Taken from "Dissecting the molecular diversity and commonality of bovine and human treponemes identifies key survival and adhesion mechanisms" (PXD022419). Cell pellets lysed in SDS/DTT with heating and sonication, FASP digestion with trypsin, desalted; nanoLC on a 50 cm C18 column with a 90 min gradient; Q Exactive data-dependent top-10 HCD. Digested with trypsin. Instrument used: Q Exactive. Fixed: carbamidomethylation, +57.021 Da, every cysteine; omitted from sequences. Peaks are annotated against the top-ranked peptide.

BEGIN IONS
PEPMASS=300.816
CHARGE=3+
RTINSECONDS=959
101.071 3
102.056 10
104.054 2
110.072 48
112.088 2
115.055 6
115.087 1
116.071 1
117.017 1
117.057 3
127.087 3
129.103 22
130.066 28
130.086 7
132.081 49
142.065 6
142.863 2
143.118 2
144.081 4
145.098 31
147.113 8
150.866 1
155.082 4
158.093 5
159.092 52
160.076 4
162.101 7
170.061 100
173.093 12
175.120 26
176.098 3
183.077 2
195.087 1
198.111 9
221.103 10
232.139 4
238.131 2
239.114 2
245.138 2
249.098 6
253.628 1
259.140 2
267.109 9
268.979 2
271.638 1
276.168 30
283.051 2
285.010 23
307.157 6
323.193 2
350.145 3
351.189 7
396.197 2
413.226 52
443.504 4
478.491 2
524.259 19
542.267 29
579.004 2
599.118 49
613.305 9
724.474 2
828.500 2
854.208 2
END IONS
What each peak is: 159.092 is imm. W, 413.226 is y3, 110.072 is imm. H, 276.168 is y2, 542.267 is y4, 175.120 is y1, 524.259 is y4-18, 102.056 is imm. E, 198.111 is y3-18(2+), 613.305 is y5, 307.157 is y5(2+), 158.093 is y1-17, 112.088 is imm. R-17, 396.197 is y3-17, 259.140 is y2-17, 271.638 is y4(2+)
Likeliest peptide: WTAEHTR
Certainty: very high, 99%
Other possibilities: none found
PTMs: none
Molecular formula: C39H57N13O12
Calculated mass: 899.4250 Da
Share of listed intensity explained: 40%
Cleavages seen: 5 of 6
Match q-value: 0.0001
Measured neutral mass: 899.426 Da